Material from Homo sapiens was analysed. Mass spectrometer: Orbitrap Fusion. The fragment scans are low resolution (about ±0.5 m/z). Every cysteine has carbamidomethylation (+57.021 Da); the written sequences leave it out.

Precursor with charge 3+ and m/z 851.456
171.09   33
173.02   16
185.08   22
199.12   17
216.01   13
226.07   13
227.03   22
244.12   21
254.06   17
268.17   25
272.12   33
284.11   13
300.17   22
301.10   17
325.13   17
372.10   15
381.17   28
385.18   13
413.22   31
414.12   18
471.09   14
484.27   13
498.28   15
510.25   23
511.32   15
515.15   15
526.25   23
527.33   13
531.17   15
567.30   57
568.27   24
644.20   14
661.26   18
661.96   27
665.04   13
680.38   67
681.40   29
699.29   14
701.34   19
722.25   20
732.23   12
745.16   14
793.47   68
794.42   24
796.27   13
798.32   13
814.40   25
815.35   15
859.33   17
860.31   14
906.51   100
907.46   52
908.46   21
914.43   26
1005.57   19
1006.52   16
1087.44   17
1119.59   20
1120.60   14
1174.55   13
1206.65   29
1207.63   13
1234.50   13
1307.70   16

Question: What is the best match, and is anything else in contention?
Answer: {"VATAQDDITGDGTTSNVLIIGELLK(+8)": "confident"}

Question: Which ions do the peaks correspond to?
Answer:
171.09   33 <b2>
173.02   16 <unassigned>
185.08   22 <unassigned>
199.12   17 <unassigned>
216.01   13 <unassigned>
226.07   13 <unassigned>
227.03   22 <unassigned>
244.12   21 <a3>
254.06   17 <b3-H2O>
268.17   25 <y2>
272.12   33 <b3>
284.11   13 <y5²⁺>
300.17   22 <unassigned>
301.10   17 <unassigned>
325.13   17 <b4-H2O>
372.10   15 <unassigned>
381.17   28 <y3>
385.18   13 <unassigned>
413.22   31 <unassigned>
414.12   18 <unassigned>
471.09   14 <b5>
484.27   13 <unassigned>
498.28   15 <unassigned>
510.25   23 <y4>
511.32   15 <unassigned>
515.15   15 <unassigned>
526.25   23 <unassigned>
527.33   13 <unassigned>
531.17   15 <unassigned>
567.30   57 <y5>
568.27   24 <y5+i>
644.20   14 <unassigned>
661.26   18 <unassigned>
661.96   27 <unassigned>
665.04   13 <unassigned>
680.38   67 <y6>
681.40   29 <y6+i>
699.29   14 <unassigned>
701.34   19 <b7>
722.25   20 <unassigned>
732.23   12 <unassigned>
745.16   14 <unassigned>
793.47   68 <y7>
794.42   24 <y7+i>
796.27   13 <b8-H2O>
798.32   13 <unassigned>
814.40   25 <b8>
815.35   15 <b8+i>
859.33   17 <unassigned>
860.31   14 <unassigned>
906.51   100 <y8>
907.46   52 <y8+i>
908.46   21 <unassigned>
914.43   26 <unassigned>
1005.57   19 <y9>
1006.52   16 <unassigned>
1087.44   17 <b11>
1119.59   20 <y10>
1120.60   14 <y10+i>
1174.55   13 <unassigned>
1206.65   29 <y11>
1207.63   13 <y11+i>
1234.50   13 <unassigned>
1307.70   16 <y12>

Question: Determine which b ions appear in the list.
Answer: b2, b3, b5, b7, b8 and b11.